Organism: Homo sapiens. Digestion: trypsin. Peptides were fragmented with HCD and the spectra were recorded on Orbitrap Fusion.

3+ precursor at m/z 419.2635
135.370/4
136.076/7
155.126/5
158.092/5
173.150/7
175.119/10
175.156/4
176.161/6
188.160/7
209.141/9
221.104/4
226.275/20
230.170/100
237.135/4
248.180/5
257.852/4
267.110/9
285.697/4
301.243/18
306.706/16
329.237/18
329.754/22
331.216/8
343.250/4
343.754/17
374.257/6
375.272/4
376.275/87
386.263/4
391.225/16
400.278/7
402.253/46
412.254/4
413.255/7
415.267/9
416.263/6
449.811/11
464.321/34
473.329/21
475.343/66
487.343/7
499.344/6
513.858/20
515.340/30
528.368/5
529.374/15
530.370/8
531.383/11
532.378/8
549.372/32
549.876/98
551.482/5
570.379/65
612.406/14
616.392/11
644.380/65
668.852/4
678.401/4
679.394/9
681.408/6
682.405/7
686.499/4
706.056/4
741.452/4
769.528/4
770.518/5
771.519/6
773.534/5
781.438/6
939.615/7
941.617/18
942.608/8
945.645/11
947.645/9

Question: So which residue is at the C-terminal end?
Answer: Lysine, written K.

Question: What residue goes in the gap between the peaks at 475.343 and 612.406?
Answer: The residue mass of histidine (H) is 137.059, which matches the gap of 137.063.

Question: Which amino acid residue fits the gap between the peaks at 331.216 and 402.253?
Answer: Gap of 71.037 observed, consistent with residue mass 71.037 for alanine (A).

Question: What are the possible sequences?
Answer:
1) [TMT6plex]-TAIEHVK[TMT6plex] | confident, 99%

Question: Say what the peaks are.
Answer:
230.170 whole tag
376.275 y1
475.343 y2
644.380 b4
402.253 b2
515.340 b3
391.225 b5^2
306.706 y3^2
612.406 y3
331.216 b1
413.255 precursor-H2O^3
487.343 a3
781.438 b5
374.257 a2
741.452 y4

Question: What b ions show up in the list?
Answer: b1, b2, b3, b4 and b5.

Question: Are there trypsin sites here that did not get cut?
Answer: Count: 0.

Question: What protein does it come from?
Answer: Nucleotidyltransferase MB21D2 (MB21D2, Q8IYB1), residues 413 to 419.